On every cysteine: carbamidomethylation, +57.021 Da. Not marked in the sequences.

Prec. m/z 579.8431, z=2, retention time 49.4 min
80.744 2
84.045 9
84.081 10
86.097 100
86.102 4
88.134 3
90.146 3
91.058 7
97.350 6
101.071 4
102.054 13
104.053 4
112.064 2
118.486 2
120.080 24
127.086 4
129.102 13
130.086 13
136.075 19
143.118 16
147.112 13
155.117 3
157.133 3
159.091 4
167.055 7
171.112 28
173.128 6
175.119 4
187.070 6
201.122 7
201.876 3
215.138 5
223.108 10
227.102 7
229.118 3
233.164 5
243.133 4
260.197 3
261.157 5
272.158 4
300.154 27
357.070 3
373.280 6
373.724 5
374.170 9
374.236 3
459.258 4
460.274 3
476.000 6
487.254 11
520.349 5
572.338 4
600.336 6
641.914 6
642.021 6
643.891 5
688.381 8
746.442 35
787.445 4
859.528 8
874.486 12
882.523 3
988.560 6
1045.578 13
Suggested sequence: LGELPEFLLK (prob. 0.99)
Mods: none | Molecular formula: C56H91N11O15 | Theoretical neutral mass: 1157.6696 Da | Intensity explained: 70% | Backbone bonds with an ion: 8 of 9 | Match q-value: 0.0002
Interpreted peaks: {"84.045": "immonium E-H2O", "84.081": "immonium K-NH3", "86.097": "immonium L/I", "102.054": "immonium E", "120.080": "immonium F", "129.102": "y1-H2O+", "130.086": "y1-NH3+", "143.118": "a2+", "147.112": "y1+", "171.112": "b2+", "187.070": "internal GE", "215.138": "internal EL-CO", "227.102": "internal PE", "233.164": "internal FL-CO", "243.133": "internal EL", "260.197": "y2+", "261.157": "internal FL", "272.158": "a3+", "300.154": "b3+", "373.280": "y3+", "373.724": "y6++", "374.170": "internal PEF", "487.254": "internal LPEF", "520.349": "y4+", "600.336": "internal PEFLL", "746.442": "y6+", "859.528": "y7+", "988.560": "y8+", "1045.578": "y9+"}

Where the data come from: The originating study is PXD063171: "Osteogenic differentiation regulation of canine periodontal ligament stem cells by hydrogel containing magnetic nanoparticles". organism=Canis lupus lupus. The sample: material: periodontal ligament stem cells. Enzymatic digestion was performed using trypsin. Instrument: Q Exactive.